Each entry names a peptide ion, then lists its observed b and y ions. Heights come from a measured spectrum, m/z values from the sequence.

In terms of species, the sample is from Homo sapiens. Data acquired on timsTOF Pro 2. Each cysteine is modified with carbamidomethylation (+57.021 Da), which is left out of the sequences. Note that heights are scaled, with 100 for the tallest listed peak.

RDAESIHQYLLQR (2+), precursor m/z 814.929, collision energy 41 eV
272.135 87 b2
529.346 74 y4
820.468 100 y6
957.526 66 y7
1157.643 79 y9

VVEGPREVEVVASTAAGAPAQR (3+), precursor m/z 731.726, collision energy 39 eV
303.178 31 y2
471.267 56 y4
498.261 64 b9 2+
542.305 46 y5
547.796 49 b10 2+
597.330 61 b11 2+
599.326 100 y6
632.848 52 b12 2+
670.363 56 y7
726.888 45 b14 2+
741.400 65 y8
842.448 36 y9
866.473 31 b8
929.480 28 y10
995.516 23 b9
998.016 58 y20 2+
1000.517 12 y11
1094.584 46 b10
1099.585 24 y12
1193.652 29 b11
1264.690 24 b12
1351.722 12 b13

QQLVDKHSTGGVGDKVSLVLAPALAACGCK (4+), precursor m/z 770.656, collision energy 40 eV
257.124 55 b2
307.143 33 y2
425.233 34 b7 2+
469.277 38 b4
474.225 64 y9 2+
509.744 50 y10 2+
519.272 62 b9 2+
524.196 24 y4
547.783 13 b10 2+
566.286 35 y11 2+
584.304 45 b5
595.233 63 y5
615.820 38 y12 2+
625.828 17 b12 2+
666.270 78 y6
711.852 50 b14 2+
712.399 24 b6
775.900 43 b15 2+
779.354 33 y7
849.458 26 b7
850.391 34 y8
925.492 22 b18 2+
947.444 100 y9
975.026 34 b19 2+
1018.481 56 y10
1031.568 40 b20 2+
1067.087 71 b21 2+
1131.565 36 y11
1151.132 43 b23 2+
1230.633 27 y12
1343.717 32 y13

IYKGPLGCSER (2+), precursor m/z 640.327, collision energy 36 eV
462.271 9 b4
608.246 8 y5
818.383 47 y7
875.404 100 y8
1003.499 51 y9
1105.535 40 b10

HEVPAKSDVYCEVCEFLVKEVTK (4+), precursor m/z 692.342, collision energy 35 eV
267.109 37 b2
366.177 57 b3
432.714 27 b8 2+
463.230 59 b4
476.271 52 y4
482.248 54 b9 2+
482.297 65 y8 2+
534.267 31 b5
563.780 59 b10 2+
604.366 44 y5
626.834 15 y10 2+
662.362 25 b6
703.435 100 y6
708.317 51 b12 2+
740.889 44 y12 2+
757.851 26 b13 2+
816.519 41 y7
820.905 38 y13 2+
864.421 33 b8
902.387 25 b15 2+
902.436 53 y14 2+
963.489 52 b9
963.587 42 y8
975.922 6 b16 2+
1032.464 33 b17 2+
1053.000 59 y17 2+
1092.630 29 y9
1117.048 46 y18 2+
1201.093 59 y20 2+
1252.661 31 y10

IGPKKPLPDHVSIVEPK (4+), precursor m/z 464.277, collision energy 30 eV
244.166 85 y2
373.208 64 y3
472.277 67 y4
524.355 42 b5
560.803 76 y10 2+
617.346 62 y11 2+
621.408 50 b6
635.369 100 b12 2+
672.393 44 y6
729.919 79 y13 2+
771.461 93 y7
908.520 56 y8
1023.547 60 y9

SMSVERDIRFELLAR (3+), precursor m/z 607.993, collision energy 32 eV
306.112 31 b3
472.324 21 y4
509.314 100 y8 2+
537.772 2 b9 2+
566.827 21 y9 2+
601.367 13 y5
690.324 2 b6
709.399 18 y11 2+
732.369 16 b12 2+
748.435 15 y6
788.911 15 b13 2+
802.449 30 y13 2+
805.351 77 b7
824.430 34 b14 2+
918.435 5 b8

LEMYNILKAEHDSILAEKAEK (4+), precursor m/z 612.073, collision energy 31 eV
243.134 51 b2
374.174 67 b3
603.315 92 b10 2+
604.330 49 y5
620.830 82 y11 2+
651.281 63 b5
675.367 67 y6
720.870 44 y13 2+
772.874 100 b13 2+
784.918 60 y14 2+
788.451 46 y7
829.416 60 b14 2+
841.460 61 y15 2+
877.449 39 b7
901.535 58 y8
955.023 66 y17 2+
988.567 34 y9
1036.555 51 y18 2+
1076.581 24 b9
1103.594 51 y10